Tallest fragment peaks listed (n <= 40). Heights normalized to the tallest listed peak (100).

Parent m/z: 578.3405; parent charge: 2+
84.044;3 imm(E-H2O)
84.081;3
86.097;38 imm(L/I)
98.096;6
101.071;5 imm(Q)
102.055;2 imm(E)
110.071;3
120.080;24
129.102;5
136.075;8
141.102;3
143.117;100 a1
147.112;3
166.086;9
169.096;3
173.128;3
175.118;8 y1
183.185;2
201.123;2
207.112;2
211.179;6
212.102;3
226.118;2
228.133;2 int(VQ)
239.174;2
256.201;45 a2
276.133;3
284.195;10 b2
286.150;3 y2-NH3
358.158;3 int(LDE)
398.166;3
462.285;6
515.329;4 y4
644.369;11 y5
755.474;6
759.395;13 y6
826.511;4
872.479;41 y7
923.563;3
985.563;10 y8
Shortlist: {"[Carbamidomethyl]-IILDELVQR": "probable, 90%"}
Theoretical neutral mass: 1154.6659 Da | Precursor error: +0.5 ppm | Bonds covered: 6 of 8 | Neutral mass: 1154.666 Da

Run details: Digestion was done with trypsin. Precursor fragmentation: HCD.